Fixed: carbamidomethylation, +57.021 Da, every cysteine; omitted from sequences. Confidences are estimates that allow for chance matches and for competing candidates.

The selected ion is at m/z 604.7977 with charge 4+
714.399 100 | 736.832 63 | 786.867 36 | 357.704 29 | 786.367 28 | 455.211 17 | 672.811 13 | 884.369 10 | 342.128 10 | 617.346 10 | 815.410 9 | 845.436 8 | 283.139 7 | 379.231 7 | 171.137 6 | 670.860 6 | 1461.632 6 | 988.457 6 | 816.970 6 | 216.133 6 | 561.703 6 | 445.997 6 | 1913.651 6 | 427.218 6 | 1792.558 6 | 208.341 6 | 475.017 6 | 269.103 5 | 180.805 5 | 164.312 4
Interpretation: SKAEIDTQDHFAEVMPEDLIK - high
Modified residues: none
Molecular formula: C105H166N26O37S
Calculated mass: 2415.1628 Da
Backbone bonds with an ion: 6 of 20
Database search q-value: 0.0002
Protein: ATP-dependent Clp protease ATP-binding subunit ClpX (clpX, A0R196)
Protein positions: 277-297
Taxon: Mycolicibacterium smegmatis
Neutral mass: 2415.162 Da
Order not fixed by the main ion series: S1-K2, A3-D9, H10-E13, E17-K21
Fragment ions:
  216.133 b2
  342.128 int. PED
  357.704 y6 2+
  455.211 int. PEDL
  617.346 y5
  714.399 y6
  736.832 b13 2+
  786.367 b14 2+
  786.867 b14 2+ M+1
  845.436 y7
  988.457 b9

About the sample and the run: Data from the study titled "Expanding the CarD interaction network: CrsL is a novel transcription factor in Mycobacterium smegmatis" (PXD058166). organism=Mycolicibacterium smegmatis. Proteins were proteolysed with trypsin. The instrument was Orbitrap Fusion Lumos, and the fragmentation method was HCD.